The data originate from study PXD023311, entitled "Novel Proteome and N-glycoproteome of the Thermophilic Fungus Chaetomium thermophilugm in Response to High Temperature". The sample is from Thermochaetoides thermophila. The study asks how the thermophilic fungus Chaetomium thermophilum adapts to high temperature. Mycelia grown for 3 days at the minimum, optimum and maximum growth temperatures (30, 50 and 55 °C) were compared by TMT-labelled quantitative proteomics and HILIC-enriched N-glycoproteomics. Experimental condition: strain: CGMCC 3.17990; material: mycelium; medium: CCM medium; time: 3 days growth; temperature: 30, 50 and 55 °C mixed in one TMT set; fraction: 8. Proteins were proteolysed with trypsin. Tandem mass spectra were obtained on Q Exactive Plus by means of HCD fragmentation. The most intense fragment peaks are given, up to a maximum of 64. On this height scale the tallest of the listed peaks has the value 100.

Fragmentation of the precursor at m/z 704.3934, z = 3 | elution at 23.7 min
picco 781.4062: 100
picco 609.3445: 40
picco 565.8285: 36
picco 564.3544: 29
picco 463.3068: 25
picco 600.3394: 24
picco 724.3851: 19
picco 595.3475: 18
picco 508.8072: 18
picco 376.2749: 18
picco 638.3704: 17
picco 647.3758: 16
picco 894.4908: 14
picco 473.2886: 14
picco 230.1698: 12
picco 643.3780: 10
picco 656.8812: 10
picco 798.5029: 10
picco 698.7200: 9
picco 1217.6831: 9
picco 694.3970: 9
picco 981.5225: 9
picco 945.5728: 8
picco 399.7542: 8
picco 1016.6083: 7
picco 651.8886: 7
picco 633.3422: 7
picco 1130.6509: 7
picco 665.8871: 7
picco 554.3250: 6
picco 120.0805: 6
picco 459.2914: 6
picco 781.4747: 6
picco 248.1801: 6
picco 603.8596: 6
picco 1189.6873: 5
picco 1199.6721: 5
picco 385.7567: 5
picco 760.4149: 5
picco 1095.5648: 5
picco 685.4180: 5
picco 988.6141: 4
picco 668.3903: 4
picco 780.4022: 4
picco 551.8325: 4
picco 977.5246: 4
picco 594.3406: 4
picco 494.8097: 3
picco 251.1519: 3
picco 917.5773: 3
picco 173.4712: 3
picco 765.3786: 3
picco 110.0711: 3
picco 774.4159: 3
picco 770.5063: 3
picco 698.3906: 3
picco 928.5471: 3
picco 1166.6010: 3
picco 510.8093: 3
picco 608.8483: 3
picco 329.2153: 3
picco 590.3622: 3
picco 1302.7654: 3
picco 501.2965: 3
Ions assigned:
mz,ion
376.2749,y(1) +K[TMT6plex]
463.3068,y(2) +S
564.3544,y(3) +T
724.3851,y(4) +C[Carbamidomethyl]
781.4062,y(5) +G
894.4908,y(6) +I
981.5225,y(7) +S
1095.5648,y(8) +N
1166.6010,y(9) +A
501.2965,b(2) +[TMT6plex]-RD
251.1519,b(2)²⁺
685.4180,b(4) +AL
798.5029,b(5) +L
399.7542,b(5)²⁺
945.5728,b(6) +F
473.2886,b(6)²⁺
1016.6083,b(7) +A
508.8072,b(7)²⁺
1130.6509,b(8) +N
565.8285,b(8)²⁺
1217.6831,b(9) +S
609.3445,b(9)²⁺
665.8871,b(10)²⁺ +I
694.3970,b(11)²⁺ +G
774.4159,b(12)²⁺ +C[Carbamidomethyl]
554.3250,b(3)-H2O
668.3903,b(4)-NH3
781.4747,b(5)-NH3
928.5471,b(6)-NH3
1199.6721,b(9)-H2O
600.3394,b(9)-H2O²⁺
656.8812,b(10)-H2O²⁺
770.5063,a(5)
917.5773,a(6)
988.6141,a(7)
1189.6873,a(9)
698.3906,parent-H2O³⁺
698.7200,parent-NH3³⁺
120.0805,imm. F
230.1698,whole tag
Possible sequences:
#1 [TMT6plex]-RDALLFANSIGC[Carbamidomethyl]TSK[TMT6plex] | confident
Molecular formula: C86[13C]8H157N23[15N]2O27S
Mass error: -1.3 ppm
Cleavages seen: 12 of 14
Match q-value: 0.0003
Residues the ladder does not order: R1-D2, A3-L4